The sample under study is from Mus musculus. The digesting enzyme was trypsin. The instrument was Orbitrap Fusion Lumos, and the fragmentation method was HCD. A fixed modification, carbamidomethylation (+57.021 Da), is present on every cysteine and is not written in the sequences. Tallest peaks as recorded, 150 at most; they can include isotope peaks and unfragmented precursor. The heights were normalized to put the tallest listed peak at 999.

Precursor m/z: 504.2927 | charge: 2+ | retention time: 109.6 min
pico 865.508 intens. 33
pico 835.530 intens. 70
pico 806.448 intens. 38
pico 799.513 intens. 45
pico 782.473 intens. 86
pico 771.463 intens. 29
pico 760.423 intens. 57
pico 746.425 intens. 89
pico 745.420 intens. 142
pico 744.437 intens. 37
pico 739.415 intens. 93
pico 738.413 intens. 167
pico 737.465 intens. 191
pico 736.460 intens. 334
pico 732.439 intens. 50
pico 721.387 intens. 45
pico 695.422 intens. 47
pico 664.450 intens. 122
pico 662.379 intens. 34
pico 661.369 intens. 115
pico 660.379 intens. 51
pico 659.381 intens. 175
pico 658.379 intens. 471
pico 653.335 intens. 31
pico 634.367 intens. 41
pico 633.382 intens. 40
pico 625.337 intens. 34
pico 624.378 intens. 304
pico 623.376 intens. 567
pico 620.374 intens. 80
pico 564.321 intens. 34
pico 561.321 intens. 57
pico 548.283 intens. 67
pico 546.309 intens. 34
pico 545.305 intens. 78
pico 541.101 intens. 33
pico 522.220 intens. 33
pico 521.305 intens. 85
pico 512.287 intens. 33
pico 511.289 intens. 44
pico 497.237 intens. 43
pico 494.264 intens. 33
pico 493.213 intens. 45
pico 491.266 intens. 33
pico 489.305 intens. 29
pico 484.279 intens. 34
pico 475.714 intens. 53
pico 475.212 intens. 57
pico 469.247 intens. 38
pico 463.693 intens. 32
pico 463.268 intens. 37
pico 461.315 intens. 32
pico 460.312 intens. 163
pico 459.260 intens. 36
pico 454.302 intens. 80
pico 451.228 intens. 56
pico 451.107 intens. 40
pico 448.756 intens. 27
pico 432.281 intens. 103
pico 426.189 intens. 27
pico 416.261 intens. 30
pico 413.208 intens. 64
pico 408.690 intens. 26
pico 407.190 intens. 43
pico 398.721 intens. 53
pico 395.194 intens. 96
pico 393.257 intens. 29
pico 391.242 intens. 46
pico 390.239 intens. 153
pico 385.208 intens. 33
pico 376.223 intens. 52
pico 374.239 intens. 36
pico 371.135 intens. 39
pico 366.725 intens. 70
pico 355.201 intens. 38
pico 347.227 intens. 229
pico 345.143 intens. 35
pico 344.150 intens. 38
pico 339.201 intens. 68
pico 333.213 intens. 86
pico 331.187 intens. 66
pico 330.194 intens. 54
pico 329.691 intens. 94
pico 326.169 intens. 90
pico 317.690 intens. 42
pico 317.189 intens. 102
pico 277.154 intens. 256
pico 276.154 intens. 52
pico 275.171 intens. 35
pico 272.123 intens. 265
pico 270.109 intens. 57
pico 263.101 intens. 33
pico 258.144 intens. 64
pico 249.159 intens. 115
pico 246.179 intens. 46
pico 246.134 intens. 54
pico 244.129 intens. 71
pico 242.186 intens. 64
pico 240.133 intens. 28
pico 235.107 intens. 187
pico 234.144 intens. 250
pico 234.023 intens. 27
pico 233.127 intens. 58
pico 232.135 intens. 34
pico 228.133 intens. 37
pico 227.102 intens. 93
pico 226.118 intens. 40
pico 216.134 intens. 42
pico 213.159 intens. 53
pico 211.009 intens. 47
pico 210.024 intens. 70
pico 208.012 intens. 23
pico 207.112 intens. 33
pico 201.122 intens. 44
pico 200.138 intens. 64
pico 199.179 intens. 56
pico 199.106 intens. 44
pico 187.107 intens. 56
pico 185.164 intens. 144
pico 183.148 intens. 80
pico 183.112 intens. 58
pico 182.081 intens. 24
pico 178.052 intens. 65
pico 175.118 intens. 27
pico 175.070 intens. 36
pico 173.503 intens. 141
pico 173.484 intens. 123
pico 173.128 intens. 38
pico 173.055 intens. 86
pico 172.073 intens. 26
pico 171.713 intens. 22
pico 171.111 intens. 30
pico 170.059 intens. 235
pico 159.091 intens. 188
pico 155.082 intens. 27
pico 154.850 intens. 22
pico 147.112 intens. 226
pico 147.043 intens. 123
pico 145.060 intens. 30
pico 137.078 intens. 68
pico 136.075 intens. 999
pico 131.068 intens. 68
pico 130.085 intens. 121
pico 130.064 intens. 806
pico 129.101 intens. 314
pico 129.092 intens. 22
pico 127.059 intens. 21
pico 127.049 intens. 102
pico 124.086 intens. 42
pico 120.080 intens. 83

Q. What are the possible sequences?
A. GDVIYILSK [secure]

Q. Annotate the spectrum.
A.
129.101 → y1-H2O
130.085 → y1-NH3
136.075 → immonium Y
137.078 → immonium Y M+1
145.060 → a2
147.112 → y1
173.055 → b2
216.134 → y2-H2O
234.144 → y2
244.129 → a3
272.123 → b3
347.227 → y3
376.223 → internal VIY
385.208 → b4
390.239 → internal IYI
391.242 → internal IYI M+1
460.312 → y4
461.315 → y4 M+1
489.305 → internal VIYI
623.376 → y5
624.378 → y5 M+1
736.460 → y6
737.465 → y6 M+1
835.530 → y7
Probably co-isolated: LKGPDINLPEVSVK [z=3] - b2 242.186, y2 246.179, y3 333.213, y4 432.281, b5 511.289, y5 561.321, y6 658.379, b7 738.413, y7 771.463